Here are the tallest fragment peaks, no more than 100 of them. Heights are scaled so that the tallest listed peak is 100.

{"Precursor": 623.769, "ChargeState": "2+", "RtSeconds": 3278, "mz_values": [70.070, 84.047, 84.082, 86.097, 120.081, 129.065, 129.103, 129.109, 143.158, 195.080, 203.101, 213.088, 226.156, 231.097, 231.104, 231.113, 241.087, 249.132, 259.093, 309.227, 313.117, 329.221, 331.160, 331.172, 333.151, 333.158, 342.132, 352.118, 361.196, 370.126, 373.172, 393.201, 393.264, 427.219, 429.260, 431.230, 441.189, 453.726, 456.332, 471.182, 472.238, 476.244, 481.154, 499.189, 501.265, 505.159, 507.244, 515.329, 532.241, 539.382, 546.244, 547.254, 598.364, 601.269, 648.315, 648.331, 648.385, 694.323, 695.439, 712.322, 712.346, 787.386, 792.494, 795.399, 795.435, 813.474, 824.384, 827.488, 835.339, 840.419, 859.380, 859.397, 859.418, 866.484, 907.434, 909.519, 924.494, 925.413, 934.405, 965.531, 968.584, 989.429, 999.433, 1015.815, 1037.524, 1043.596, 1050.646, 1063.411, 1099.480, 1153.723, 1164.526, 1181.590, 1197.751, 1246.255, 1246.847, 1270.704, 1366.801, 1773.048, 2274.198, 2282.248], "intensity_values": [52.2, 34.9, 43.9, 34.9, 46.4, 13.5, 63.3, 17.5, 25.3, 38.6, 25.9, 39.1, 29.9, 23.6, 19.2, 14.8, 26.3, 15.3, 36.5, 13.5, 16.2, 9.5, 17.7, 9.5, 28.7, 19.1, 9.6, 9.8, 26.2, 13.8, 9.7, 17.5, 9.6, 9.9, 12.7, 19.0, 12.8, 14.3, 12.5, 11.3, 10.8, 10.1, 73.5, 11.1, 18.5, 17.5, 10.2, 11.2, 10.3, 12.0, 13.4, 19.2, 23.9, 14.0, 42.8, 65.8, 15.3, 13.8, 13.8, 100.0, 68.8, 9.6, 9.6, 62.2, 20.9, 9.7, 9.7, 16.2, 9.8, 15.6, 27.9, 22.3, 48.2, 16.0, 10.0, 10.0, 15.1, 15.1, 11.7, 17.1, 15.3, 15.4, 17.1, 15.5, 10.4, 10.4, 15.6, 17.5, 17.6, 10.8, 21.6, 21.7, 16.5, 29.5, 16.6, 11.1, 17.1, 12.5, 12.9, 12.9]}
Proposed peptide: EEEFGRWM[+15.9949]F
ID confidence: fairly confident
Monoisotopic mass: 1245.5125 Da | Explained intensity: 16% | Backbone bonds with an ion: 4 of 8 | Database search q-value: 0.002 | Organism: Homo sapiens | Observed mass: 1245.523 Da
Peak labels: y2+ = 313.117 | y5+ = 712.322 | y6+ = 859.397 | b2+ = 259.093 | b7+ = 934.405 | y6-CH4SO+ = 795.399 | y8-H2O+ = 1099.480 | b3-H2O+ = 370.126 | a2+ = 231.097 | immonium F = 120.081

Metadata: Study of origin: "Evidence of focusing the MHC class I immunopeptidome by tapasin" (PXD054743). Taxon: Homo sapiens. Sample conditions: strain: LCL 721.220; material: B-lymphoblast cell line; genotype: HLA-B*44:02 with tapasin; extract: MHC class I immunoaffinity purified peptides, acid eluted; fraction: 5. Enzyme field: none; sample not digested. Source instrument: TripleTOF 5600.